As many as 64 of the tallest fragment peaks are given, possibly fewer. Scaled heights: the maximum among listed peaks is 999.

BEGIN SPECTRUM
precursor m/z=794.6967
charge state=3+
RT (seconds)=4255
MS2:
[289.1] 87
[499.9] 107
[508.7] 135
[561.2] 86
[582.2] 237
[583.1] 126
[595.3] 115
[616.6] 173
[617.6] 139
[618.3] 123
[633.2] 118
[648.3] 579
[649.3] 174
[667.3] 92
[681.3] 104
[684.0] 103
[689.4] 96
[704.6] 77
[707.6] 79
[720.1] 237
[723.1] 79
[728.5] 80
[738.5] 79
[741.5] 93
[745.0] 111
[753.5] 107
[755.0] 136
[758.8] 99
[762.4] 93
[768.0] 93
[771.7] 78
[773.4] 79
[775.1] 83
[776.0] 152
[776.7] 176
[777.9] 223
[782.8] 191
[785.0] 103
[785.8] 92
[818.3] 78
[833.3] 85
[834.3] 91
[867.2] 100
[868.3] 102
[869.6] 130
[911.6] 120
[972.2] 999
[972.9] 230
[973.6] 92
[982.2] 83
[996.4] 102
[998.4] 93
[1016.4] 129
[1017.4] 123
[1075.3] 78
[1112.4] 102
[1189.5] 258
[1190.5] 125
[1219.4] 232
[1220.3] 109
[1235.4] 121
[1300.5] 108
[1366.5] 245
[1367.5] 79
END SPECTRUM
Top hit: VDSDNLCTEEIFPTEGAGTDLR
Confidence: probable
Lower-ranked matches: none close
Formula: C99H156N26O40S
Error: -0.4 ppm
Cleavages seen: 6 of 21
Measured neutral mass: 2381.068 Da
Stretches of unproven order: V1-T8, E9-I11, P13-T14, G16-A17, G18-R22
Assignments: 508.7 -> y10 2+, 561.2 -> y5, 582.2 -> y11 2+, 684.0 -> b12 2+, 689.4 -> y7, 723.1 -> b13-H2O 2+, 768.0 -> y14 2+, 782.8 -> b14 2+, 911.6 -> b17 2+, 998.4 -> y10-H2O, 1016.4 -> y10, 1075.3 -> y20-H2O 2+, 1219.4 -> b11, 1220.3 -> b11 iso1, 1366.5 -> b12, 1367.5 -> b12 iso1

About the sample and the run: The protease here was trypsin. Precursor fragmentation: CID. Fragment m/z values are accurate only to about 0.5.